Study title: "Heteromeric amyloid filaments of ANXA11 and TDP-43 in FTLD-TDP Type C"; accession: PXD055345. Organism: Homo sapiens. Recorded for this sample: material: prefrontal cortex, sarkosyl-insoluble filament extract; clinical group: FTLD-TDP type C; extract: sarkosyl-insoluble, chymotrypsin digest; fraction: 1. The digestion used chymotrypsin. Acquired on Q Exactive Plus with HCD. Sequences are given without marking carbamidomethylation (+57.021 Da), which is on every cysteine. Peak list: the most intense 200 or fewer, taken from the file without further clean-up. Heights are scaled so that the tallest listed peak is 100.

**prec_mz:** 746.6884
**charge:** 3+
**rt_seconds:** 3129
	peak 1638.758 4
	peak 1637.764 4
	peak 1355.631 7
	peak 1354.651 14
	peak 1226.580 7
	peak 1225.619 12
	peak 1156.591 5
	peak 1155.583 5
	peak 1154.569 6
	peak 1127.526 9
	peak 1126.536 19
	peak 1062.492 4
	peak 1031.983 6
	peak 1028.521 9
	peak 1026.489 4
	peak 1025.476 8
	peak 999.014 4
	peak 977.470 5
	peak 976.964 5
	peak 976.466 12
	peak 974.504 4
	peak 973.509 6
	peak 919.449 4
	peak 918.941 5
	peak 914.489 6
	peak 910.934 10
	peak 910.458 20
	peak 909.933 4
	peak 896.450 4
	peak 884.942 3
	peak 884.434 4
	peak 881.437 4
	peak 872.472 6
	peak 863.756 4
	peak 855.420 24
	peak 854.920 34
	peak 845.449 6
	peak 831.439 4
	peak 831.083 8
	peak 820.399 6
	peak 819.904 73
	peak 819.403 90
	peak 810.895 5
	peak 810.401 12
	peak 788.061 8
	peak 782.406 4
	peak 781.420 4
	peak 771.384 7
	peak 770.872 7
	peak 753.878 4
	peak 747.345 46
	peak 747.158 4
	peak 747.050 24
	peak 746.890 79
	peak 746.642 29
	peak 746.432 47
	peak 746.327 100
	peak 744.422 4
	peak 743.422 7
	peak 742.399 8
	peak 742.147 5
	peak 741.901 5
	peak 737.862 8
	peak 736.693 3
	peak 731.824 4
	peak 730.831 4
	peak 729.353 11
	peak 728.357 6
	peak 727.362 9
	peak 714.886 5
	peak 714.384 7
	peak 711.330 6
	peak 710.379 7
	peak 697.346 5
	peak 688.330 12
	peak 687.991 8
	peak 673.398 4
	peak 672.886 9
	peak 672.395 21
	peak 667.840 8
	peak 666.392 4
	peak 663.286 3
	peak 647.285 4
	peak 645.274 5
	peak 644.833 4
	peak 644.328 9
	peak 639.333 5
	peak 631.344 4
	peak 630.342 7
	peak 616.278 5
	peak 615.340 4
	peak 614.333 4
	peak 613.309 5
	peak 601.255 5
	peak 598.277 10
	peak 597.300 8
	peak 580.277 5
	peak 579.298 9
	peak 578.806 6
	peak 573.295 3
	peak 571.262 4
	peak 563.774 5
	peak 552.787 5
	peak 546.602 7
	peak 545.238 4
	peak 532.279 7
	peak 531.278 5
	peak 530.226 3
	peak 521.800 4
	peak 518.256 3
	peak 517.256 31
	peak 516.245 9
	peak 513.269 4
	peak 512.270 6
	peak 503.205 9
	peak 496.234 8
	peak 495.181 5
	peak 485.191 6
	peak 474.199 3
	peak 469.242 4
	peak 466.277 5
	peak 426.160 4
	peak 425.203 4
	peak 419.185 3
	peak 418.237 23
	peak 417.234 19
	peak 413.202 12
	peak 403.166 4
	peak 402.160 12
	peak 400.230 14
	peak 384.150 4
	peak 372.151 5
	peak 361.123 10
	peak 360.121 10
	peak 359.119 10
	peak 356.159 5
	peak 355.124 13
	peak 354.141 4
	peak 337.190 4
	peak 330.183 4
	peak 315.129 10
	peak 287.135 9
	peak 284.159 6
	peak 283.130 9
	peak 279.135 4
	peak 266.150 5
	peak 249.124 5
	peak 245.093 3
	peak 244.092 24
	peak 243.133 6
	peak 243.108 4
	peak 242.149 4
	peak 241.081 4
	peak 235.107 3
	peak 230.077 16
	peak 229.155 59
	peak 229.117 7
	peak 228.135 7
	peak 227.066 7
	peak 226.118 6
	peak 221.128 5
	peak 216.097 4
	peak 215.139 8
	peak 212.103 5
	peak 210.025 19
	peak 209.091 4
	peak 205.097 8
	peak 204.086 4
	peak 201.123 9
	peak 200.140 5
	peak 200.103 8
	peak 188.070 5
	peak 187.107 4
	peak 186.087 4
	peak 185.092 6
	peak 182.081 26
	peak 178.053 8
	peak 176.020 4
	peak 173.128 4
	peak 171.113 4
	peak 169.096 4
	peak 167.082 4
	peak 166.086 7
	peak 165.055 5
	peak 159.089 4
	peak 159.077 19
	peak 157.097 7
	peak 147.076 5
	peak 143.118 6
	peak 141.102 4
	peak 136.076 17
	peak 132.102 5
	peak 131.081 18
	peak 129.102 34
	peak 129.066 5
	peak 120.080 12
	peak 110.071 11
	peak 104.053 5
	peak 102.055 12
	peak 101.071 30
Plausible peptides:
1. SAQDQAPSVEVTDEDTVKRY (prob. 99%)
Elemental formula: C93H148N26O38; Calculated mass: 2237.0448 Da; Mass error: -0.6 ppm; Matched intensity: 30%; Backbone bonds with an ion: 16 of 19; Protein match: Solute carrier family 53 member 1 (XPR1, Q9UBH6); Residues: 31-50; Species: Homo sapiens; Neutral mass: 2237.043 Da; Order not shown by the fragments: S1-A2, T16-V17, K18-R19
Labelled peaks:
819.40  y14(2+)
819.90  y14(2+) M+1
854.92  y15(2+)
101.07  Imm-Q
182.08  y1
855.42  y15(2+) M+1
910.46  y7
1126.54  y9
159.08  b2
131.08  a2
136.08  Imm-Y
1354.65  y11
976.47  y17(2+)
413.20  internal-PSVE
102.06  Imm-E
1225.62  y10
402.16  b4
810.40  y14-18(2+)
315.13  internal-AQD
727.36  y12(2+)
287.14  b3
1025.48  y8
770.87  y13(2+)
820.40  y14(2+) M+2
284.16  internal-PSV
1031.98  y18-17(2+)
512.27  internal-PSVEV
372.15  internal-QDQ
977.47  y17(2+) M+2
601.26  b6
613.31  y10(2+)
918.94  y16(2+)
266.15  internal-PSV-18
976.96  y17(2+) M+1
563.77  y9(2+)
466.28  y3
919.45  y16(2+) M+1
909.93  y16-18(2+)
666.39  y5
781.42  y6
1026.49  y8 M+1
513.27  internal-PSVEV M+1
403.17  b4 M+1
384.15  b4-18
530.23  b5